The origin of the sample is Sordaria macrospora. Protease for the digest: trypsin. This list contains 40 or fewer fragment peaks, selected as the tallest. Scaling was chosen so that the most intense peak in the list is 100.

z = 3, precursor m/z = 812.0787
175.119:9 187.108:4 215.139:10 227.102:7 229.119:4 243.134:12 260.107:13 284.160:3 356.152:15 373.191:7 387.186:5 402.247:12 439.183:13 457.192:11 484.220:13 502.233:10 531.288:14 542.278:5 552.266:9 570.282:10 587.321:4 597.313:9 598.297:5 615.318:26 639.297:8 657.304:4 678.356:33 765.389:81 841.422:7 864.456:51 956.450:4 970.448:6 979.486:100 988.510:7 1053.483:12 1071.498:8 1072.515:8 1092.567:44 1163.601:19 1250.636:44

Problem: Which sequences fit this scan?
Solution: {"ELMQLPEETISAIDVSFENIR": 0.99}

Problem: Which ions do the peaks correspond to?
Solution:
ion	m/z
y1+	175.119
internal VS	187.108
a2+	215.139
internal PE	227.102
internal ID	229.119
b2+	243.134
internal MQ	260.107
internal LMQ	373.191
internal SAID	387.186
y3+	402.247
internal PEET	457.192
b4-H2O+	484.220
b4+	502.233
y4+	531.288
a5+	587.321
b5-H2O+	597.313
b5-NH3+	598.297
b5+	615.318
internal PEETIS	657.304
y5+	678.356
y6+	765.389
b7+	841.422
y7+	864.456
b8+	970.448
y8+	979.486
b9-H2O+	1053.483
b9+	1071.498
y9+	1092.567
y10+	1163.601
y11+	1250.636

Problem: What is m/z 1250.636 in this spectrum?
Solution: It is y11+ at m/z 1250.636: the last 11 residues (SAIDVSFENIR), charge 1+.

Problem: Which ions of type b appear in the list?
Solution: b2, b4, b5, b7, b8 and b9.

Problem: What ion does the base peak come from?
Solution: m/z 979.486, ion y8+, the last 8 residues (DVSFENIR), charge 1+.

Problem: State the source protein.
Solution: Histidine biosynthesis trifunctional protein (SMACR_02870, A0A8S8ZWA6), residues 504 to 524.